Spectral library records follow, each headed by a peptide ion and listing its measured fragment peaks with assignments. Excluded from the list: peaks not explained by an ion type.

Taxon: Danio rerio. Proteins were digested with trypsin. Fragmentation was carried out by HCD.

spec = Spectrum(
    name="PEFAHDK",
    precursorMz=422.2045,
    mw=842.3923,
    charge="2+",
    peaks={
    102.055: (0.06, "imm. E"),
    110.072: (0.30, "imm. H"),
    120.081: (1.00, "imm. F"),
    129.103: (0.20, "y(1)-H2O+"),
    130.087: (0.12, "y(1)-NH3+"),
    147.113: (0.25, "y(1)+"),
    199.108: (0.39, "a(2)+"),
    209.104: (0.05, "int(AH)"),
    227.103: (0.23, "b(2)+"),
    253.094: (0.13, "int(HD)"),
    262.141: (0.14, "y(2)+"),
    291.638: (0.04, "b(5)++"),
    324.131: (0.05, "int(AHD)"),
    349.151: (0.04, "b(6)++"),
    356.173: (0.09, "int(FAH)"),
    374.172: (0.06, "b(3)+"),
    381.189: (0.05, "y(3)-H2O+"),
    399.200: (0.23, "y(3)+"),
    445.209: (0.04, "b(4)+"),
    470.237: (0.11, "y(4)+"),
    471.200: (0.09, "int(FAHD)"),
    485.215: (0.05, "int(EFAH)"),
    617.306: (0.34, "y(5)+"),
    728.338: (0.13, "y(6)-H2O+"),
    746.349: (0.36, "y(6)+")
}
)
Match confidence: 99%

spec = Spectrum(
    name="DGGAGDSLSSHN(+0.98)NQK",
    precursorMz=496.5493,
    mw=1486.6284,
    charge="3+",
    peaks={
    173.056: (0.98, "b(2)+"),
    173.129: (0.21, "int(SL-CO)"),
    185.056: (0.17, "int(DS-H2O)"),
    186.088: (0.13, "int(GGA)"),
    201.124: (0.12, "int(SL)"),
    203.067: (0.10, "int(DS)"),
    212.067: (0.10, "b(3)-H2O+"),
    230.078: (1.00, "b(3)+"),
    242.078: (0.08, "int(GDS-H2O)"),
    244.093: (0.10, "int(AGD)"),
    257.161: (0.08, "y(2)-H2O+"),
    258.146: (0.19, "y(2)-NH3+"),
    260.089: (0.33, "int(GDS)"),
    275.172: (0.14, "y(2)+"),
    301.115: (0.12, "b(4)+"),
    389.216: (0.31, "y(3)+"),
    408.187: (0.12, "y(7)++"),
    464.730: (0.09, "y(8)++"),
    504.243: (0.37, "y(4)+"),
    508.245: (0.34, "y(9)++"),
    565.760: (0.20, "y(10)++"),
    594.270: (0.61, "y(11)++"),
    629.789: (0.13, "y(12)++"),
    641.302: (0.23, "y(5)+"),
    658.300: (0.09, "y(13)++"),
    728.339: (0.19, "y(6)+"),
    797.354: (0.11, "y(7)-H2O+"),
    798.342: (0.15, "y(7)-NH3+"),
    815.367: (0.81, "y(7)+"),
    928.449: (0.12, "y(8)+"),
    1015.481: (0.15, "y(9)+")
}
)
Match confidence: 90%
Not ruled out: DGGAGDSLSSHNN(+0.98)QK | 10%

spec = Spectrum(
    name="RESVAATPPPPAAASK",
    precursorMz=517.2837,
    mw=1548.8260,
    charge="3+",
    peaks={
    167.118: (0.09, "int(PP-CO)"),
    195.114: (0.13, "int(PP)"),
    214.119: (0.10, "int(AAA)"),
    240.134: (0.08, "int(PAA)"),
    258.145: (0.10, "int(SVA)"),
    321.185: (0.23, "y(7)++"),
    369.712: (0.54, "y(8)++"),
    397.713: (0.09, "b(8)-H2O++"),
    418.238: (0.46, "y(9)++"),
    472.252: (0.14, "b(4)+"),
    543.290: (0.48, "b(5)+"),
    544.310: (0.31, "y(6)+"),
    586.332: (0.19, "a(6)+"),
    614.327: (0.60, "b(6)+"),
    641.364: (1.00, "y(7)+"),
    687.381: (0.44, "a(7)+"),
    697.365: (0.49, "y(15)++"),
    715.375: (0.51, "b(7)+"),
    738.417: (0.85, "y(8)+"),
    835.470: (0.40, "y(9)+")
}
)
Match confidence: 99%